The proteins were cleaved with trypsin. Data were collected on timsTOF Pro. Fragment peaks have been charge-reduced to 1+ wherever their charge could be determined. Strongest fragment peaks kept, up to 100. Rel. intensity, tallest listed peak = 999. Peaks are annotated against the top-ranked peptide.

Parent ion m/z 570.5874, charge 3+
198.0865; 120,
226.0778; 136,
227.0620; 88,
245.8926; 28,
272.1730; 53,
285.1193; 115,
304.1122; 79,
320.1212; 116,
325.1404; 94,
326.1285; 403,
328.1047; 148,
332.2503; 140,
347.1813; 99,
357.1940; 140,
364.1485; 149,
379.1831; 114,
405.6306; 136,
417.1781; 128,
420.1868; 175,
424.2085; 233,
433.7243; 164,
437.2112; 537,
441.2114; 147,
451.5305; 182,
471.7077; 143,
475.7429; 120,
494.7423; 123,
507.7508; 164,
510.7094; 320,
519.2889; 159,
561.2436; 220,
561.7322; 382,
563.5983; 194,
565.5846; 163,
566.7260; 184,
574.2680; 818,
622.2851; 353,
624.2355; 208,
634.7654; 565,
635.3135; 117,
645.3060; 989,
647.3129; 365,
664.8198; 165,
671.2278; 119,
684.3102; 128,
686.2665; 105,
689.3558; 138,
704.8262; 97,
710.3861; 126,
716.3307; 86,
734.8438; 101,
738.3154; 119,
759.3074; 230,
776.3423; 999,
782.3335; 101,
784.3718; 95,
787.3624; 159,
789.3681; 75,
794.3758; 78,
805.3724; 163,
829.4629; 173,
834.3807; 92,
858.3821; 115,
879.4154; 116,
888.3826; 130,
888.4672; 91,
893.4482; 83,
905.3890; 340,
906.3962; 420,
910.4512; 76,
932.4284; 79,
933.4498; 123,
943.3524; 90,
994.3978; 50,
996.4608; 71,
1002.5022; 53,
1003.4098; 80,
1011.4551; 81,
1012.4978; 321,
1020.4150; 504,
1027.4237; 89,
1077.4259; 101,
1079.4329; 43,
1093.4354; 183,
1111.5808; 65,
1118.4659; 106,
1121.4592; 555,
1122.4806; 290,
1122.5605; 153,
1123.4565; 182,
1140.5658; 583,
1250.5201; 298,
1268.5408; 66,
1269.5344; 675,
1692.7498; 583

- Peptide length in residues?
  The peptide has 14 residues.

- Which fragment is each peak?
    776.3423 y6
  645.3060 y5
  574.2680 y4
  634.7654 y10²⁺
  1121.4592 y9
  437.2112 y3
  1020.4150 y8
  326.1285 b3-NH3
  905.3890 y7
  510.7094 y8²⁺
  1250.5201 y10-H2O
  759.3074 b13-H2O²⁺
  420.1868 y3-NH3
  805.3724 b7
  787.3624 b7-H2O
  364.1485 internal-FTD
  226.0778 b2-H2O
  684.3102 y11²⁺
  1118.4659 b10-H2O
  782.3335 y13-H2O²⁺
  227.0620 b2-NH3
  1268.5408 y10

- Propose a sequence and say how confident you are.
  QDVVFTDEMAHFDR (prob. 99%)

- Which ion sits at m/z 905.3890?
  Assignment for m/z 905.3890: y7, i.e. the last 7 residues (EMAHFDR), charge 1+.

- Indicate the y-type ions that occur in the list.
  y3, y4, y5, y6, y7, y8, y9, y10 and y11.

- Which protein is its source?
  Catalase (Cat, P24270), residues 53 to 66 (shared; other genes: 1).

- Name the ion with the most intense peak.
  m/z 776.3423, ion y6, the last 6 residues (MAHFDR), charge 1+.